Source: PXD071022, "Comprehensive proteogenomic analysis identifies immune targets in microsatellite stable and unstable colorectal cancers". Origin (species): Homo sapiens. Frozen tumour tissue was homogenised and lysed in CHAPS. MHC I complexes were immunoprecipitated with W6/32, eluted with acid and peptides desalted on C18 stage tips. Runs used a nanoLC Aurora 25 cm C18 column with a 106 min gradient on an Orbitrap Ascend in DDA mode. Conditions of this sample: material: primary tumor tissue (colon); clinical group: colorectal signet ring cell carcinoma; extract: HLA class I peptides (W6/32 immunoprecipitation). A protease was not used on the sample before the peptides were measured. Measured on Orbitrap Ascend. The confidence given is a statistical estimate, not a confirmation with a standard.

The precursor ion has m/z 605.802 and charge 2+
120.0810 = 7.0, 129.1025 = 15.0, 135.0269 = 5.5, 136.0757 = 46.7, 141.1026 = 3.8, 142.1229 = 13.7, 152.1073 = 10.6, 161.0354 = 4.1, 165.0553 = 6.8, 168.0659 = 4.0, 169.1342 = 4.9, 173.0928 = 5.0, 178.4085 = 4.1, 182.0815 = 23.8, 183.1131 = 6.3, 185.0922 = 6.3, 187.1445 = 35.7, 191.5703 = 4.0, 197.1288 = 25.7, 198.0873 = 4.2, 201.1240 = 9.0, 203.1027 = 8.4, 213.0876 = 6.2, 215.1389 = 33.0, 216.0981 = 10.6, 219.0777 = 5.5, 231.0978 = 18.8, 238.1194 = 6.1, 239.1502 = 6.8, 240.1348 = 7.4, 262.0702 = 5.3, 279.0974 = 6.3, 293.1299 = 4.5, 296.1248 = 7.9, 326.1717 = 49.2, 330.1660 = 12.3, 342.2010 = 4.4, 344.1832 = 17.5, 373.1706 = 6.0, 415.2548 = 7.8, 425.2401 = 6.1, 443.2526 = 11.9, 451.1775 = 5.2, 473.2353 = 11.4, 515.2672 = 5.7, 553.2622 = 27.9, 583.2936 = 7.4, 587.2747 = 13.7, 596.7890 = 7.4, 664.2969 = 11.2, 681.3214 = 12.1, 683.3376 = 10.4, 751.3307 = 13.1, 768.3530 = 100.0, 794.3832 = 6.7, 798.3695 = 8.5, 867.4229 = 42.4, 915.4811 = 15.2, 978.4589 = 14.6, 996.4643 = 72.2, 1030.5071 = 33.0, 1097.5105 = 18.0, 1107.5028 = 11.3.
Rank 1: LTEVSQKENY (0.99)
Modifications: none; Formula: C52H83N13O20; Share of listed intensity explained: 72%; Bonds covered: 8 of 9; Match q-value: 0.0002; Species: Homo sapiens; Neutral mass: 1209.589 Da; Residues the ladder does not order: K7-E8
Identified fragments: Y immonium = 136.0757; y1 = 182.0815; a2 = 187.1445; b2-H2O = 197.1288; internal SQ-H2O = 198.0873; internal TE-CO = 203.1027; internal TE-H2O = 213.0876; b2 = 215.1389; internal SQ = 216.0981; internal TE = 231.0978; y2-NH3 = 279.0974; y2 = 296.1248; b3-H2O = 326.1717; internal TEV = 330.1660; b3 = 344.1832; a4 = 415.2548; b4-H2O = 425.2401; b4 = 443.2526; internal SQKE = 473.2353; b9²⁺ = 515.2672; y4 = 553.2622; y5-NH3 = 664.2969; y5 = 681.3214; y6-NH3 = 751.3307; y6 = 768.3530; y7 = 867.4229; b8 = 915.4811; y8-H2O = 978.4589; y8 = 996.4643; y9 = 1097.5105